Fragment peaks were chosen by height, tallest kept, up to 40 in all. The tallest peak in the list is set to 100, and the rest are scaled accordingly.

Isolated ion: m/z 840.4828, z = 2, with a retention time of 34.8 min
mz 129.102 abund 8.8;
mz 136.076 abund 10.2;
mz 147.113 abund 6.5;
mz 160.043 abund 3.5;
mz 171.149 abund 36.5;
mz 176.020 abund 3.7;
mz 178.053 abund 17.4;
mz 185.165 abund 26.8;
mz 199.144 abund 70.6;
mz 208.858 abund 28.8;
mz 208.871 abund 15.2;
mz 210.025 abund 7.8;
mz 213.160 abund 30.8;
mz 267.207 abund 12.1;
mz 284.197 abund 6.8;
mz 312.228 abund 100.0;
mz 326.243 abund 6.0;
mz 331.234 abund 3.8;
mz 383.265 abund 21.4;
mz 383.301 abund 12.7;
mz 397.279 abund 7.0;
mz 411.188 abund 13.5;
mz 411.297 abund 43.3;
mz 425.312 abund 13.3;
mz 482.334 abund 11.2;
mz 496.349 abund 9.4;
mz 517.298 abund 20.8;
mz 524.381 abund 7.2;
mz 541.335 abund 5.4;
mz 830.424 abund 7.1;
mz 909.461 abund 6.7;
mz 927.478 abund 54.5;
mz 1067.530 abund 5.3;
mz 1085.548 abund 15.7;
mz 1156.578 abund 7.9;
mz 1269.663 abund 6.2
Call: VVIVIAGTPPTN[+0.9840]GEAIK
P(correct): 95%
Modified residues: deamidation on N12
Cleavages seen: 10 of 16
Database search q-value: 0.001
Measured neutral mass: 1678.951 Da
Order not shown by the fragments: G7-T8, P10-N12, G13-E14, A15-I16
Marked peaks: y1 = 147.113, y3 = 331.234, y5 = 517.298, y8 = 830.424, y9 = 927.478, y11 = 1085.548, y12 = 1156.578, y13 = 1269.663, b2 = 199.144, b3 = 312.228, b4 = 411.297, b5 = 524.381, y1-H2O = 129.102, y9-H2O = 909.461, y11-H2O = 1067.530, a2 = 171.149, a4 = 383.301, internal-VI-CO = 185.165, internal-VI = 213.160, internal-VIA = 284.197, internal-IVI = 326.243, internal-IVIA = 397.279, internal-PPTN[+0.9840] = 411.188, internal-VIVI = 425.312

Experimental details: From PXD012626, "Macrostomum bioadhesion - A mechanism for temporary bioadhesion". In terms of species, the sample is from Macrostomum lignano. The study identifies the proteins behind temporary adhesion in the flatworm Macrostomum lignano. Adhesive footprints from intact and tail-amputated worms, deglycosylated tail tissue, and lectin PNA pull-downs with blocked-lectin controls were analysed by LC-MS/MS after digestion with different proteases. Conditions of this sample: strain: DV1; material: adhesive footprints. Proteins were proteolysed with trypsin. Fragmentation was carried out by HCD, with Q Exactive as the instrument.